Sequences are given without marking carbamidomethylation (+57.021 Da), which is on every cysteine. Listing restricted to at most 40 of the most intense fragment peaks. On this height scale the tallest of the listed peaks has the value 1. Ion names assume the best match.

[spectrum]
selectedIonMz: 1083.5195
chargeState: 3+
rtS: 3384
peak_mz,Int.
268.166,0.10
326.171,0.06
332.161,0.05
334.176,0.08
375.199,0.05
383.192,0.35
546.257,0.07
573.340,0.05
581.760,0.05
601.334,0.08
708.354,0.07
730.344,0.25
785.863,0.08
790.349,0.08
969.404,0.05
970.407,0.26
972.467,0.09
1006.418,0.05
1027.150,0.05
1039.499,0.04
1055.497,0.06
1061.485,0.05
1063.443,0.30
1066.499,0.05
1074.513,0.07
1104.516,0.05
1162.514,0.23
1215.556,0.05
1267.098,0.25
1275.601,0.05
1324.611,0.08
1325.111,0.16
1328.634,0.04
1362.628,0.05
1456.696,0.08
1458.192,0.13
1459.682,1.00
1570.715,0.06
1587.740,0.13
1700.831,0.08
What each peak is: 375.199 [y3] | 790.349 [y6] | 1006.418 [y8] | 1063.443 [y9] | 1162.514 [y10] | 581.760 [y10^2] | 1275.601 [y11] | 1362.628 [y12] | 1459.682 [y13] | 730.344 [y13^2] | 1587.740 [y14] | 1700.831 [y15] | 1104.516 [y20^2] | 1267.098 [y23^2] | 1324.611 [y24^2] | 1458.192 [y27^2] | 972.467 [y27^3] | 334.176 [b3] | 601.334 [b6] | 1570.715 [y14-NH3] | 785.863 [y14-NH3^2] | 573.340 [a6] | 268.166 [internal-PAV] | 326.171 [internal-DPL] | 332.161 [internal-YPA] | 383.192 [internal-PAVD] | 1325.111 [y24^2 13C]
Assignment: GIYPAVDPLDSTSTMLQPSIVGSEHYDT(fo)AR
Chance of being right: 0.40

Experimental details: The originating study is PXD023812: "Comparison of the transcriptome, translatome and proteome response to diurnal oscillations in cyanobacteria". Sample organism: Synechocystis sp. PCC 6803 substr. GT-I. Sample details: strain: PCC 6803 substrain GT-I; material: cells; medium: BG-11; setting: turbidostat photobioreactor, artificial day-night light regime, 7% CO2. The enzyme used for digestion was trypsin. Spectra were acquired by HCD fragmentation; the instrument was Q Exactive HF.